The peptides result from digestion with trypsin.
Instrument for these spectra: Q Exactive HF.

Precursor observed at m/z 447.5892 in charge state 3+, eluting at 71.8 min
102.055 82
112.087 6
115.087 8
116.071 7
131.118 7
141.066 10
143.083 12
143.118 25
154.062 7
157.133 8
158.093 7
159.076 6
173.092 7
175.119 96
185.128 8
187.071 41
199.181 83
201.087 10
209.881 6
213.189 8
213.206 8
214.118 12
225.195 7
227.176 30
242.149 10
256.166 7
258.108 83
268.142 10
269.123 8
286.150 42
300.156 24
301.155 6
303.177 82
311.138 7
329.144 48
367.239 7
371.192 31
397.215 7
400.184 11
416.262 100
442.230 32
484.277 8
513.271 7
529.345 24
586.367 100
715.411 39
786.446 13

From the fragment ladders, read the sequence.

The precursor appears at m/z 447.5892 with charge 3+; its neutral mass is 1339.746 Da.

The y series goes from the C-terminus, and its starting value is water plus a proton (19.018):
y1 175.119: +156.101 = R
y2 303.177: +128.058 = Q
y3 416.262: +113.085 = L/I
y4 529.345: +113.083 = L/I
y5 586.367: +57.022 = G
y6 715.411: +129.044 = E
y7 786.446: +71.035 = A
What remains between the final y ion and the whole peptide (MH+)? 554.31 = a gap, not read here

Reading the b ions from the N-terminus, with a proton (1.007) as the start:
b2 227.176: +226.169 = possibly L/I + L/I
b 484.277: +257.101 = a gap (could be A + W, or C(+57.02) + P, or E + Q, in either order)

Between the cleavages of b 484.277 and y 786.446, by the precursor mass: 71.04 = A

Partial sequence: <226.169><257.101>AAEGLLQR. I and L are not distinguished.

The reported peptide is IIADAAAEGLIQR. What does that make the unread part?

226.169 Da is II, whose residues add up to 226.168.
257.101 Da is ADA, whose residues add up to 257.101.
Calculated mass 1339.746 Da; observed 1339.746 Da.

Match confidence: almost certain, 99%
What each peak is: imm. E 102.055 | imm. R-NH3 112.087 | int AA-CO 115.087 | int AA 143.083 | int IA-CO 157.133 | y1-NH3 158.093 | int AD-CO 159.076 | int AE-CO 173.092 | y1 175.119 | int IA 185.128 | int AD 187.071 | a2 199.181 | int AE 201.087 | int AAA 214.118 | b2 227.176 | int IQ 242.149 | int ADA 258.108 | y2-NH3 286.150 | int IAD 300.156 | y2 303.177 | int ADAA 329.144 | int IADA 371.192 | y3 416.262 | b5 484.277 | y10-H2O++ 513.271 | y4 529.345 | y5 586.367 | y6 715.411 | y7 786.446